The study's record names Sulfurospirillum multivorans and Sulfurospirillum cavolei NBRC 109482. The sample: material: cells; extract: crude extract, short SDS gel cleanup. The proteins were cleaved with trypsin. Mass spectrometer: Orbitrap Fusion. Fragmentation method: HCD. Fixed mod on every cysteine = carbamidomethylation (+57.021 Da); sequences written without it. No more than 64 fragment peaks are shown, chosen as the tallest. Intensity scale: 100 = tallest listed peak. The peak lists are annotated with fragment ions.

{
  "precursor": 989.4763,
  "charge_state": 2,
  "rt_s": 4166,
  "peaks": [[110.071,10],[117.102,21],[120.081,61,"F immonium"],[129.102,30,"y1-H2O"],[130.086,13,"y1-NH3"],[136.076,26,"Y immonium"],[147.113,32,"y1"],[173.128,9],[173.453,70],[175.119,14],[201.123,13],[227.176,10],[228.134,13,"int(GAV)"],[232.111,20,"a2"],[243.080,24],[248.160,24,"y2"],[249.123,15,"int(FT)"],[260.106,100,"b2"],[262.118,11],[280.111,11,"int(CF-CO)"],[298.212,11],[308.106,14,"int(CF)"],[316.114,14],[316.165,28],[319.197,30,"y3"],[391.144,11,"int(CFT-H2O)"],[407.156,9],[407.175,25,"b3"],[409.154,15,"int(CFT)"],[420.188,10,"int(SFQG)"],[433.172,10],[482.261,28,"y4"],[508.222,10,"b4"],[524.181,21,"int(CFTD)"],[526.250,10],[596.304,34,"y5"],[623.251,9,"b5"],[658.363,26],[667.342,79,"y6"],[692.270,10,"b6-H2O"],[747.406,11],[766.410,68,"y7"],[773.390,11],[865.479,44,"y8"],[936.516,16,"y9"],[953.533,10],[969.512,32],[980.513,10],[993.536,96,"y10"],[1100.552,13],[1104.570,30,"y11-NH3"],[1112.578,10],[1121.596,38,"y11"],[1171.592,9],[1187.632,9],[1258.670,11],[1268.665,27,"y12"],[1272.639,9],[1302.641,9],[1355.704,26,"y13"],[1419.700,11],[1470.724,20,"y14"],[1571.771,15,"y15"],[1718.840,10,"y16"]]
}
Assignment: VCFTDSFQGAVVANYATK
Est. probability: 0.99
Modified residues: only the fixed ones
Formula: C88H132N22O28S
Mass error: +4.0 ppm
Bonds covered: 16 of 17
From protein: Amino acid ABC transporter, amino acid-binding protein LivJ/LivK-like (SMUL_0639, A0AA86AKH8)
Taxon: Sulfurospirillum multivorans
Neutral mass: 1976.938 Da